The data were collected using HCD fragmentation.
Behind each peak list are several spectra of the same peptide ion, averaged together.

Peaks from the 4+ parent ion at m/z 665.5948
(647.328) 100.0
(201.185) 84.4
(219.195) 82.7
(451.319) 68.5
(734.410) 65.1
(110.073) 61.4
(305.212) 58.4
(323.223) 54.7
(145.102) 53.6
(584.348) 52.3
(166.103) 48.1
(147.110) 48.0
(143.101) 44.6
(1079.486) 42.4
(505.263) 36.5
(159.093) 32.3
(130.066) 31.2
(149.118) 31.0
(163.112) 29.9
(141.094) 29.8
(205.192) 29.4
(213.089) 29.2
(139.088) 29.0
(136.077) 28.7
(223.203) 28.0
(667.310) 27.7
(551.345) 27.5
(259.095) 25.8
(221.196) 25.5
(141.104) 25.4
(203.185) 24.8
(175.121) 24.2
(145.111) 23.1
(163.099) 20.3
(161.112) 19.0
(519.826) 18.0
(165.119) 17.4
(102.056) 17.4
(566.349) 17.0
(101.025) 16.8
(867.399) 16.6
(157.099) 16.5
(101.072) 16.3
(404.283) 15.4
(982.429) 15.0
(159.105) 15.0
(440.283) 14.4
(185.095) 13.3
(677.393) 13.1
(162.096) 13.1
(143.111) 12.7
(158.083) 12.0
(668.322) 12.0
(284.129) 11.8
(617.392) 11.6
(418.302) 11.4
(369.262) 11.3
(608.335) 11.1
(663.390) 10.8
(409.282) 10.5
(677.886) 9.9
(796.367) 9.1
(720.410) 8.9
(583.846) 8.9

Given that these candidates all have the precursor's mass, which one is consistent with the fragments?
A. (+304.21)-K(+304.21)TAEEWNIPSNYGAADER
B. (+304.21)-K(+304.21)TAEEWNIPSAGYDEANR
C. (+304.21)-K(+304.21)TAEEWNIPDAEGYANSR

C

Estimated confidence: confident
Assignments:
ion	m/z
imm(E)	102.056
imm(Y)	136.077
imm(W)	159.093
y1	175.121
tag ion	305.212
b1++	369.262
b4++	519.826
b5++	584.348
b6++	677.393
b6++ M+1	677.886
b7++	734.410
y7	796.367
y8	867.399
y9	982.429
y10	1079.486